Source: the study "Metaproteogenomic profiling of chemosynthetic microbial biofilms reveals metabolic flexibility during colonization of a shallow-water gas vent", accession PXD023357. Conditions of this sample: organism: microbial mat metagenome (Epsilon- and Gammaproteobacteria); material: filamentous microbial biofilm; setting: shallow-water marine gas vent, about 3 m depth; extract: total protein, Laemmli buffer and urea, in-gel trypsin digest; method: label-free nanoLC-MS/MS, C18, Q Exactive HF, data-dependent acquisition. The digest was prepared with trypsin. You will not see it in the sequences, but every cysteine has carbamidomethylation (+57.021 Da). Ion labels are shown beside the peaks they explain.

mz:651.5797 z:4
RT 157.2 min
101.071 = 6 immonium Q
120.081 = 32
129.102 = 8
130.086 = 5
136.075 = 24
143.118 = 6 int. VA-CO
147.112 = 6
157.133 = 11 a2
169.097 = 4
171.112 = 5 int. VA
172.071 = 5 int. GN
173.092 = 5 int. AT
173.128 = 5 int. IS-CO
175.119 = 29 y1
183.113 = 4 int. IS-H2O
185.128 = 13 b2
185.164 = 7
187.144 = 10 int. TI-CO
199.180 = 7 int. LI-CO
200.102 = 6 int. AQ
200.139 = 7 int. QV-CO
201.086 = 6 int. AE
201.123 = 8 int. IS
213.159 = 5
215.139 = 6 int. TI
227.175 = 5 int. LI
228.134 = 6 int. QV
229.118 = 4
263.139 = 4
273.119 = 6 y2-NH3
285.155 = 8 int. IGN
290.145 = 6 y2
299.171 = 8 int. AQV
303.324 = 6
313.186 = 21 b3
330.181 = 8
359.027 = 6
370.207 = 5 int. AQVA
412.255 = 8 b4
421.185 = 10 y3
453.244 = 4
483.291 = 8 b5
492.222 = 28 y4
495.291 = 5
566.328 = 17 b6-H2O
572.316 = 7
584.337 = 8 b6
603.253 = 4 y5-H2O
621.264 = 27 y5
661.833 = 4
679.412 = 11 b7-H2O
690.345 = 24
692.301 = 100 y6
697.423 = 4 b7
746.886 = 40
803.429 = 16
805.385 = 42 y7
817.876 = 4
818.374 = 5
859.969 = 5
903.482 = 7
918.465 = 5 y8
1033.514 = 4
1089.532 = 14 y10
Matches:
1. IAQVATISANSDETIGNLIAEAMDR (confidence 99%)
Modifications: none | Formula: C108H183N31O41S | Calculated monoisotopic mass: 2602.2908 Da | Precursor mass error: -0.4 ppm | Measured neutral mass: 2602.290 Da